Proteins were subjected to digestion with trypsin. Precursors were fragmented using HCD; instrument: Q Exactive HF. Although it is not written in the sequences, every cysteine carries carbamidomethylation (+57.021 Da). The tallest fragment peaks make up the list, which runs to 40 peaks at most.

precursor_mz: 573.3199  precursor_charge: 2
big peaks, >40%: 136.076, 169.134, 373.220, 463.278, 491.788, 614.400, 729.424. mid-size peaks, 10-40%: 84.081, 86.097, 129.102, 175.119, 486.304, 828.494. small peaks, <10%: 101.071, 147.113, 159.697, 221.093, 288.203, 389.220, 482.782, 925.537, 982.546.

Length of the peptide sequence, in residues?
Peptide length = 10 residues.

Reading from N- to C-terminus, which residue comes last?
That is arginine (R).

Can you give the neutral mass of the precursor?
First m/z − 1.00728, then × 2: 1144.625 Da.

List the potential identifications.
YGPVDKLPTR [99%]

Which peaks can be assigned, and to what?
  175.119 y1
  373.220 y3
  486.304 y4
  614.400 y5
  729.424 y6
  828.494 y7
  463.278 y8 2+
  491.788 y9 2+
  221.093 b2
  482.782 y9-H2O 2+
  84.081 K-NH3 immonium
  86.097 L/I immonium
  136.076 Y immonium

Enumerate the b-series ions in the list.
b2.

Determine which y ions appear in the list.
y1, y3, y4, y5, y6, y7, y8 and y9.